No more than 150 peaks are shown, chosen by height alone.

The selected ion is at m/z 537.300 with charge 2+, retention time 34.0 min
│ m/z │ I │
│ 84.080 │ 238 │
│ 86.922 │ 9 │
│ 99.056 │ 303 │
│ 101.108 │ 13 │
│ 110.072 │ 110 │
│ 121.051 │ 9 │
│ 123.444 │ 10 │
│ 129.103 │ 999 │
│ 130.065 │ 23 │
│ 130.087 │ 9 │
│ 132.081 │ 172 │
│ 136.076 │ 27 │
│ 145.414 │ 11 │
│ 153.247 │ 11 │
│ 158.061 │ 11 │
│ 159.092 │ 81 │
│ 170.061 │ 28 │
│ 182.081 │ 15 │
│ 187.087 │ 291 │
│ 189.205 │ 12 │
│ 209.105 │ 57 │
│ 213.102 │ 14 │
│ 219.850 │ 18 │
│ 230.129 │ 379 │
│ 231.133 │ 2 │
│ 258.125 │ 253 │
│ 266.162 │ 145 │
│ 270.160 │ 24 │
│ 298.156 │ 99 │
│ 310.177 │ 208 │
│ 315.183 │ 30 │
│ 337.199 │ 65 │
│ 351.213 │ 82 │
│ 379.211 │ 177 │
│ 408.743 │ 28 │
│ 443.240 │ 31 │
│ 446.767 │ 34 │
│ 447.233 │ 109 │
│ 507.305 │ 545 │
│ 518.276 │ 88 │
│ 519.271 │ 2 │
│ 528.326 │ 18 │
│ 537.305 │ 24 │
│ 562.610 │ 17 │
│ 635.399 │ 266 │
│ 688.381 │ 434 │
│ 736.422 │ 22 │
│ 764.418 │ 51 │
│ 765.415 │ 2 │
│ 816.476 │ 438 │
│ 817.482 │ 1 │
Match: AWKGIAHKY
P(correct): 99%
Alternative assignments: none
Modified residues: none | Elemental formula: C52H76N14O11 | Calculated mass: 1072.5818 Da | Backbone bonds with an ion: 7 of 8 | From protein: Inositol 1,4,5-trisphosphate receptor-interacting protein (ITPRIP, Q8IWB1) | Residues: 311-319 | Measured neutral mass: 1072.585 Da | Order not shown by the fragments: A1-W2
Fragment annotation:
| m/z | ion |
|---|---|
| 84.080 | imm(K-NH3) |
| 101.108 | imm(K) |
| 110.072 | imm(H) |
| 136.076 | imm(Y) |
| 159.092 | imm(W) |
| 182.081 | y1 |
| 230.129 | a2 |
| 231.133 | a2 iso1 |
| 258.125 | b2 |
| 310.177 | y2 |
| 337.199 | int AHK |
| 379.211 | int GIAH |
| 408.743 | y7²⁺ |
| 443.240 | b4 |
| 446.767 | b8²⁺ |
| 447.233 | y3 |
| 518.276 | y4 |
| 688.381 | y6 |
| 764.418 | b7 |
| 765.415 | b7 iso1 |
| 816.476 | y7 |
| 817.482 | y7 iso1 |

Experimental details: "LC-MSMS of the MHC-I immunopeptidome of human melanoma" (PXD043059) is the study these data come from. Species of origin: Homo sapiens. Experimental condition: extract: MHC class I immunoprecipitated peptides. The peptides were not produced by a protease digestion step. Acquisition instrument: orbitrap.